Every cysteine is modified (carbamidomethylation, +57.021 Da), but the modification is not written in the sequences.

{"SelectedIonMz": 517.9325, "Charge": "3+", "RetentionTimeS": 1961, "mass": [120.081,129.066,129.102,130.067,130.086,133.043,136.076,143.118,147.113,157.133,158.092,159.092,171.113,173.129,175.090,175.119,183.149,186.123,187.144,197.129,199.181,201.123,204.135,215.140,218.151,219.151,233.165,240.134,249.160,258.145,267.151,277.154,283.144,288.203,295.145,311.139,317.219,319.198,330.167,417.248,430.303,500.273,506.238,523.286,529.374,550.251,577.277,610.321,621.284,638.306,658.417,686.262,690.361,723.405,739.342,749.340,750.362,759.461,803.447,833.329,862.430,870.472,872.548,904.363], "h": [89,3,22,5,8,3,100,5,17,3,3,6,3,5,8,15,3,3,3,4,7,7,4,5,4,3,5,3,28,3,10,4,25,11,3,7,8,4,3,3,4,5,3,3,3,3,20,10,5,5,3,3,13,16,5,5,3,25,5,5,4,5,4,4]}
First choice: KEEYAQLLCELR, 0.99
Molecular formula: C67H110N18O22S | Calculated mass: 1550.7763 Da | Precursor error: -0.4 ppm | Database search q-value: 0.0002 | Precursor neutral mass: 1550.776 Da | Order not fixed by the main ion series: K1-E2, E3-Y4
Assigned peaks: 136.076 is Y immonium, 577.277 is y(4), 175.119 is y(1), 690.361 is y(5), 288.203 is y(2), 803.447 is y(6), 621.284 is b(5), 749.340 is b(6), 862.430 is b(7), 417.248 is y(3), 550.251 is b(4), 133.043 is C(cam) immonium, 258.145 is b(2), 158.092 is y(1)-NH3, 240.134 is b(2)-H2O
Another precursor seems to contribute: YITEVLGIK (2+), giving 147.113 is y(1), 277.154 is b(2), 317.219 is y(3), 430.303 is y(4), 529.374 is y(5), 658.417 is y(6), 759.461 is y(7), 872.548 is y(8)

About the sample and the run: Peptides were generated by digestion with trypsin. Spectra were recorded on Q Exactive HF using HCD fragmentation.